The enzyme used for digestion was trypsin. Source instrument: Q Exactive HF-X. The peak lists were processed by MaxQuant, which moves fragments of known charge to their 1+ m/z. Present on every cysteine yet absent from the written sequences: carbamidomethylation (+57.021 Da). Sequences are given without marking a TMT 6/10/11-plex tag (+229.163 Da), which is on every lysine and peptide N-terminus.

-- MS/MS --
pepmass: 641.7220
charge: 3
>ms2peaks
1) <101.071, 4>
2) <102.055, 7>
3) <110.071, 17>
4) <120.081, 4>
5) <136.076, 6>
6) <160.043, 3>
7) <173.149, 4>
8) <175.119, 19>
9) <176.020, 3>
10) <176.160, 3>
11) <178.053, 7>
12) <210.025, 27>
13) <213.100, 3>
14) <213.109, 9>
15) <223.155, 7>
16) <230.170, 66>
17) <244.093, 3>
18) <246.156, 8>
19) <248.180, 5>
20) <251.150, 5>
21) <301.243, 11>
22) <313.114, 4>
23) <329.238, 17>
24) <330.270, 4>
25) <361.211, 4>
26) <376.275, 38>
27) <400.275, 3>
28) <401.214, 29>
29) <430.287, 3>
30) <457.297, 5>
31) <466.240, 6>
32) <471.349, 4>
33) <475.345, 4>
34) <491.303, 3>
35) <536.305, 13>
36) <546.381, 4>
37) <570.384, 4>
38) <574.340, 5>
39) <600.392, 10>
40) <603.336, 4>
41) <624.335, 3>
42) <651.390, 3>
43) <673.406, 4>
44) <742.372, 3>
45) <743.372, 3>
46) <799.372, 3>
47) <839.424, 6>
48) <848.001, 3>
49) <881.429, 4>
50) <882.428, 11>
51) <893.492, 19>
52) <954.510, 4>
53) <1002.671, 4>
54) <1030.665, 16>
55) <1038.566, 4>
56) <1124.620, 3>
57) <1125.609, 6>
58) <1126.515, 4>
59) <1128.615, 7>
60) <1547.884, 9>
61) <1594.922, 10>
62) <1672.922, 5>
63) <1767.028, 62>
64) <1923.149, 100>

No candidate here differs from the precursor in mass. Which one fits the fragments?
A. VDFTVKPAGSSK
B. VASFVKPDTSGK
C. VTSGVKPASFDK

The answer is C, VTSGVKPASFDK. Ion matches (b and y): 4 for A, 5 for B and 11 for C.

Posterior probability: 99%
Peaks accounted for:
120.081 → F immonium
230.170 → whole tag
246.156 → y2^2+
301.243 → a1
329.238 → b1
376.275 → y1
430.287 → b2
491.303 → y2
574.340 → b4
673.406 → b5
893.492 → y6
1002.671 → a6
1030.665 → b6
1547.884 → b11
1594.922 → y11
1923.149 → precursor